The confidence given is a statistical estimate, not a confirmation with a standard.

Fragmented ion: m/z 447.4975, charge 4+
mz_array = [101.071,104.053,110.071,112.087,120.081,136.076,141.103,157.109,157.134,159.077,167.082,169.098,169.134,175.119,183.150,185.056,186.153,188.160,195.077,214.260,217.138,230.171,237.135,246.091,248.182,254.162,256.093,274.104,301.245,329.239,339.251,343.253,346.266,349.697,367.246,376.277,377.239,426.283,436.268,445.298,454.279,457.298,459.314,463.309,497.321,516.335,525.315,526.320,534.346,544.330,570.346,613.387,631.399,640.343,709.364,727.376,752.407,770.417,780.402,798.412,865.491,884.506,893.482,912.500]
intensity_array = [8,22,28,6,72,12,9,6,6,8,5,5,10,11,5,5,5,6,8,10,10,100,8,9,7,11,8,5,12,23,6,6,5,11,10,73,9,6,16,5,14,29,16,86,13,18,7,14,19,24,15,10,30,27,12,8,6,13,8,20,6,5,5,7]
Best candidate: RPISADSAIMNPASK(tmt)
Estimated probability: 99%
Chemical formula: C73[13C]4H132N21[15N]O24S
Species: Homo sapiens
Observed mass: 1785.961 Da
Stretches of unproven order: R1-P2, I9-N11
Interpreted peaks:
- y1, 376.277
- y2, 463.309
- y3, 534.346
- y4, 631.399
- b2, 254.162
- b3, 367.246
- b4, 454.279
- b5, 525.315
- b6, 640.343
- b7, 727.376
- b8, 798.412
- y2-H2O, 445.298
- y3-H2O, 516.335
- y4-H2O, 613.387
- b2-NH3, 237.135
- b3-H2O++, 175.119
- b4-H2O, 436.268
- b7-H2O, 709.364
- b8-H2O, 780.402
- b9-H2O, 893.482
- a3, 339.251
- a4, 426.283
- a5, 497.321
- a8, 770.417
- int(PA-CO), 141.103
- int(SA), 159.077
- int(PA), 169.098
- int(MN), 246.091
- int(SAD-H2O), 256.093
- int(SAD), 274.104
- imm. M, 104.053
- imm. R-NH3, 112.087
- intact tag, 230.171

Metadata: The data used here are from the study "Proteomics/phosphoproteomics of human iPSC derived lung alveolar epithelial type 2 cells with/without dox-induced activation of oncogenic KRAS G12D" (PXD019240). Organism(s): Homo sapiens. Sample conditions: strain: iPSC line with NKX2-1 GFP and SFTPC tdTomato reporters; material: iPSC-derived alveolar epithelial type 2 cells; genotype: doxycycline-inducible KRAS G12D in AAVS1; extract: whole proteome; tmt mix: doxycycline vs vehicle. Proteins were cut into peptides with trypsin. Acquisition instrument: Q Exactive HF-X. The peak lists were processed by MaxQuant, which moves fragments of known charge to their 1+ m/z.